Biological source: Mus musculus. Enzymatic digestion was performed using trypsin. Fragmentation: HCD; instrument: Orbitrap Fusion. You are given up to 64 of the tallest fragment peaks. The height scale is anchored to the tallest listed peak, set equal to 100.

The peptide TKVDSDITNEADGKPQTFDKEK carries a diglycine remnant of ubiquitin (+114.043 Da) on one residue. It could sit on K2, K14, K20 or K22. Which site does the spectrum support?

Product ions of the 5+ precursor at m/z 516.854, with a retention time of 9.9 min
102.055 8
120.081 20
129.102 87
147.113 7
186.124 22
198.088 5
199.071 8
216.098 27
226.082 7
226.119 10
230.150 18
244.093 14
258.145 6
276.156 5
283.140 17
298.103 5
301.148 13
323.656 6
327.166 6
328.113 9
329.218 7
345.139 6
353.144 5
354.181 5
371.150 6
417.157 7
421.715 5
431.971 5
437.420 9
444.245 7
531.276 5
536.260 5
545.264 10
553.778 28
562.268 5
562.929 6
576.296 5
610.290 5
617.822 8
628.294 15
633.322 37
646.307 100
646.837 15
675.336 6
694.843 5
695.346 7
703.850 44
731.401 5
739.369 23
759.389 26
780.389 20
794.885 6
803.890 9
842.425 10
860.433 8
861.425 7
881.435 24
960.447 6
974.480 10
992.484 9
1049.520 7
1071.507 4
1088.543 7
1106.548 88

The modification is assigned to K20: TKVDSDITNEADGKPQTFDK(+114.04)EK. What is seen for y1 at 147.113 and y2 at 276.156 fits K20 and does not fit K22. Agreement with y8(2+) at 553.778, y4 at 633.322 and y8 at 1106.548 is found for K20 but not for K14. Evidence: b6 at 646.307, y11(2+) at 703.850 and y8 at 1106.548. Fits K20. Does not fit K2.

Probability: 99%
Explained peaks:
m/z 102.055: imm(E)
m/z 120.081: imm(F)
m/z 129.102: y1-18
m/z 147.113: y1
m/z 186.124: GK internal
m/z 198.088: TN-18 internal
m/z 216.098: TN internal
m/z 226.082: NE-18 internal
m/z 226.119: PQ internal
m/z 230.150: b2
m/z 244.093: NE internal
m/z 258.145: y2-18
m/z 276.156: y2
m/z 301.148: DGK internal
m/z 323.656: b6(2+)
m/z 327.166: PQT internal
m/z 329.218: b3
m/z 345.139: TNE internal
m/z 421.715: b8-18(2+)
m/z 444.245: b4
m/z 531.276: b5
m/z 536.260: y13(3+)
m/z 545.264: y8-17(2+)
m/z 553.778: y8(2+)
m/z 617.822: y9(2+)
m/z 628.294: b6-18
m/z 633.322: y4
m/z 646.307: b6
m/z 694.843: y11-18(2+)
m/z 695.346: y11-18(2+) isotope
m/z 703.850: y11(2+)
m/z 739.369: y12(2+)
m/z 759.389: b7
m/z 780.389: y5
m/z 794.885: y13-18(2+)
m/z 803.890: y13(2+)
m/z 842.425: b8-18
m/z 860.433: b8
m/z 881.435: y6
m/z 974.480: b9
m/z 1088.543: y8-18
m/z 1106.548: y8